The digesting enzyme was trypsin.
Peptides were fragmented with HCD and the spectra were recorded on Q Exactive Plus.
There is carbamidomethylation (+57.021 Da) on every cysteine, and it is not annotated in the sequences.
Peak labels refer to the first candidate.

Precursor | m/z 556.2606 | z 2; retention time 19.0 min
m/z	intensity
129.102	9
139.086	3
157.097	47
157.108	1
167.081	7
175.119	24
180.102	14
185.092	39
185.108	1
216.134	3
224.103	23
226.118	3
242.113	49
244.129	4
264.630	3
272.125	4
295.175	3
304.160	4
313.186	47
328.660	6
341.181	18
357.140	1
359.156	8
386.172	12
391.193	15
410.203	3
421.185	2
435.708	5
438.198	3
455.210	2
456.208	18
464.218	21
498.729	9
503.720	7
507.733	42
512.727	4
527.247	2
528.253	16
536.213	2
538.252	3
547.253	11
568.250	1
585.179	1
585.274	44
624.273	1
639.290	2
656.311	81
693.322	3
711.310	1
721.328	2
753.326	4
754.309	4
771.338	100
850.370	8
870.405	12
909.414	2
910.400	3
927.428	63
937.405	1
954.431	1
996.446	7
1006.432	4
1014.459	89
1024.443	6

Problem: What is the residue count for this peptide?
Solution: It contains 11 residues.

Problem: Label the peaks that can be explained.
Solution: 771.338 y7, 1014.459 y10, 656.311 y6, 927.428 y9, 242.113 b3, 313.186 a4, 157.097 a2, 585.274 y5, 507.733 y10++, 185.092 b2, 175.119 y1, 224.103 b3-H2O, 464.218 y9++, 456.208 b5, 341.181 b4, 528.253 y4, 391.193 y3, 386.172 y7++, 870.405 y8, 547.253 prec-H2O++, 498.729 y10-H2O++, 359.156 internal-SGVD, 167.081 b2-H2O, 996.446 y10-H2O, 328.660 y6++, 435.708 y8++, 304.160 y2, 272.125 internal-GVD, 753.326 y7-H2O, 754.309 y7-NH3, 244.129 internal-SGV, 438.198 b5-H2O, 226.118 internal-SGV-H2O, 910.400 y9-NH3, 721.328 b8, 527.247 b6, 909.414 y9-H2O, 639.290 y6-NH3, 455.210 y9-H2O++, 157.108 y1-H2O, 937.405 b10, 568.250 y5-NH3

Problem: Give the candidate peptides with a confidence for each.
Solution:
#1 PSGVDAGHSER - high

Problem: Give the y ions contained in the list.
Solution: y1, y2, y3, y4, y5, y6, y7, y8, y9 and y10.

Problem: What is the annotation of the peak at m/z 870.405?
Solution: That's y8 at m/z 870.405, in other words the last 8 residues (VDAGHSER), charge 1+.